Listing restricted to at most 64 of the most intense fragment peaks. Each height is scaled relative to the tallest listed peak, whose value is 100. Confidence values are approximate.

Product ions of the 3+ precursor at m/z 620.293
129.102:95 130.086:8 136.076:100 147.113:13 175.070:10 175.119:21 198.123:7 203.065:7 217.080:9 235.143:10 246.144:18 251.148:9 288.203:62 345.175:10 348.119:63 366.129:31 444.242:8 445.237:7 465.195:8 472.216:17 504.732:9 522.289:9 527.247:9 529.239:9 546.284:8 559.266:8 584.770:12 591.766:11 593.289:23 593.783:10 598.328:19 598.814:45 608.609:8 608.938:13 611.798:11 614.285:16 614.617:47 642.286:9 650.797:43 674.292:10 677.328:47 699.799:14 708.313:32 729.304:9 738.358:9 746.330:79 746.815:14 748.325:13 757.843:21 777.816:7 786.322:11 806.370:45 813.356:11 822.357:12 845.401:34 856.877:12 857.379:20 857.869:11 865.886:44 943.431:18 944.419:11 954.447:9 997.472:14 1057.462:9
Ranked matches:
1. KSEVN[+0.9840]DKNHEMEEIR (very high, 99%)
Chemical formula: C75H123N23O30S
Monoisotopic mass: 1857.8527 Da
Intensity explained: 48%
Cleavages seen: 13 of 14
Source protein: Structural maintenance of chromosomes protein 1A (SMC1A, Q14683)
Residues: 881-895
Observed mass: 1857.857 Da
Order not fixed by the main ion series: none
Ion assignments:
- 175.119: y_1
- 288.203: y_2
- 546.284: y_4
- 677.328: y_5
- 806.370: y_6
- 943.431: y_7
- 472.216: y_7++
- 1057.462: y_8
- 529.239: y_8++
- 593.289: y_9++
- 650.797: y_10++
- 708.313: y_11++
- 757.843: y_12++
- 822.357: y_13++
- 865.886: y_14++
- 345.175: b_3
- 444.242: b_4
- 559.266: b_5
- 674.292: b_6
- 527.247: b_9++
- 591.766: b_10++
- 786.322: b_13++
- 584.770: y_9-NH3++
- 642.286: y_10-NH3++
- 699.799: y_11-NH3++
- 813.356: y_13-H2O++
- 856.877: y_14-H2O++
- 857.379: y_14-NH3++
- 198.123: b_2-H2O
- 777.816: b_13-NH3++
- 614.285: precursor-H2O+++
- 614.617: precursor-NH3+++
- 217.080: internal-SE

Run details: Sampled organism(s): Homo sapiens. The sample: strain: LoVo. Protease: trypsin. The method of fragmentation was HCD.